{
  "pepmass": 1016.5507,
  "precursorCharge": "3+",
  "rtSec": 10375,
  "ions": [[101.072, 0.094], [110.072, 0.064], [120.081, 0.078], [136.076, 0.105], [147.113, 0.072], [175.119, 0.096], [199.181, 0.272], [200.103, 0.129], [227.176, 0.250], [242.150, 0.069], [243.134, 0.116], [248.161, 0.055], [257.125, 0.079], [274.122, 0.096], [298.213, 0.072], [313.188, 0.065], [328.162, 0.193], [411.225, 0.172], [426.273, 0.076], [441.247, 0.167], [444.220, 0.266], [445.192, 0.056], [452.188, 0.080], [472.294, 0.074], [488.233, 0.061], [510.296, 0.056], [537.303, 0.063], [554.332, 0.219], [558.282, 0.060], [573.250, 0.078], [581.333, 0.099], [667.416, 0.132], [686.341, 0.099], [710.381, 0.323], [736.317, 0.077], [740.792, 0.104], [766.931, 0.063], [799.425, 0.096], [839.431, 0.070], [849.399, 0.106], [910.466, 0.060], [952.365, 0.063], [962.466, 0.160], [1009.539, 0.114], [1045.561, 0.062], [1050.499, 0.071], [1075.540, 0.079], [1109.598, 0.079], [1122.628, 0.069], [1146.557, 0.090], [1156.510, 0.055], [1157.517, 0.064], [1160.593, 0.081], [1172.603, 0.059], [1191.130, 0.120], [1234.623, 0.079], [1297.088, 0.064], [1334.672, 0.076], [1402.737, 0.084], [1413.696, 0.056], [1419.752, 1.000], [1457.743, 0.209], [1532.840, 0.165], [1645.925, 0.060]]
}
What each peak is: 147.113 -> y1; 248.161 -> y2; 411.225 -> y3; 510.296 -> y4; 581.333 -> y5; 1122.628 -> y9; 1419.752 -> y12; 710.381 -> y12²⁺; 1532.840 -> y13; 766.931 -> y13²⁺; 1645.925 -> y14; 1109.598 -> y20²⁺; 1191.130 -> y21²⁺; 227.176 -> b2; 298.213 -> b3; 426.273 -> b4; 554.332 -> b5; 667.416 -> b6; 1045.561 -> b10; 1160.593 -> b11; 1402.737 -> b13; 537.303 -> b5-NH3; 199.181 -> a2; 200.103 -> int(AQ); 242.150 -> int(QI); 243.134 -> int(IE); 257.125 -> int(QQ); 313.188 -> int(IAQ); 328.162 -> int(AQQ); 441.247 -> int(IAQQ); 445.192 -> int(SDIE); 101.072 -> imm Q; 136.076 -> imm Y
Peptide matches:
1. IIAQQIYGASDIELLPEAQEK[+57.0215]VAVYTK (0.65)
2. IIAQQIYGASDIELLPEAQE[+57.0215]KVAVYTK (0.05)
3. something unlisted (0.30)
Positional isomers that this scan does not fully resolve.

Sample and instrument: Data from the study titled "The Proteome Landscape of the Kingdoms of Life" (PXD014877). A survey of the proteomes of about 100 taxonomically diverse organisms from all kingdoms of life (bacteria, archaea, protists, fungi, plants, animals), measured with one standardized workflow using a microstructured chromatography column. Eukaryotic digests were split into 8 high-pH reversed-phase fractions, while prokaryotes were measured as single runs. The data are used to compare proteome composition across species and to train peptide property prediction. Experimental condition: organism: Gallus gallus; fraction: high-pH fraction 7. Digestion: trypsin. Acquisition: HCD on Q Exactive.